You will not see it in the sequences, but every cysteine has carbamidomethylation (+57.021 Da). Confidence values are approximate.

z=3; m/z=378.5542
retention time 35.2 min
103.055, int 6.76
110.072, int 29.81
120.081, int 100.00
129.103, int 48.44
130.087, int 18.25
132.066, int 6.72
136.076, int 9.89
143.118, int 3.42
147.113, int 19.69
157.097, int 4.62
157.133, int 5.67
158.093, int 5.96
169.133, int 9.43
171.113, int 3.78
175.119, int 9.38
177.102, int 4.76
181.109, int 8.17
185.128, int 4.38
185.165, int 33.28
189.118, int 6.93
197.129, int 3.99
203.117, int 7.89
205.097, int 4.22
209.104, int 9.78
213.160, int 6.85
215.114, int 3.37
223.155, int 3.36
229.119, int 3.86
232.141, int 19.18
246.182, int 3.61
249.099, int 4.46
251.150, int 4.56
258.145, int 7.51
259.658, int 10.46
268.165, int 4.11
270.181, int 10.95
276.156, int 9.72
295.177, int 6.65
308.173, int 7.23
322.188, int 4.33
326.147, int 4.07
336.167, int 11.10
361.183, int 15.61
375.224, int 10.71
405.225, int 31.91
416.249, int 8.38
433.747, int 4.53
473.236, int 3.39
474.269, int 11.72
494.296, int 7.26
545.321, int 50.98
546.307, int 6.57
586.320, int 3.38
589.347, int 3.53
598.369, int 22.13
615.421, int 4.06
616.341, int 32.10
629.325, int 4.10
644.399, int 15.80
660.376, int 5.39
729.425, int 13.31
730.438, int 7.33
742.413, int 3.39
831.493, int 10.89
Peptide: PVAHLAAIEGR
Reliability: 99%
Also possible: -
Precursor error: +4.8 ppm | Share of listed intensity explained: 31% | Backbone bonds with an ion: 9 of 10 | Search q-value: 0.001 | Neutral mass: 1132.641 Da | Order not fixed by the main ion series: P1-V2
Peak identities: y1 at 175.119 | y2 at 232.141 | y3 at 361.183 | y4 at 474.269 | y6 at 616.341 | y7 at 729.425 | y8^2 at 433.747 | b2 at 197.129 | b3 at 268.165 | b4 at 405.225 | b4^2 at 203.117 | b5^2 at 259.658 | b6 at 589.347 | b6^2 at 295.177 | b7 at 660.376 | y1-NH3 at 158.093 | y2-NH3 at 215.114 | a2 at 169.133 | int VAH at 308.173 | int AHL at 322.188 | imm H at 110.072

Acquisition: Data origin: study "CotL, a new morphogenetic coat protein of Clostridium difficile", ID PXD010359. The biological material was derived from Clostridioides difficile 630. Digestion protease: trypsin. Instrument: Q Exactive HF (fragmentation by HCD).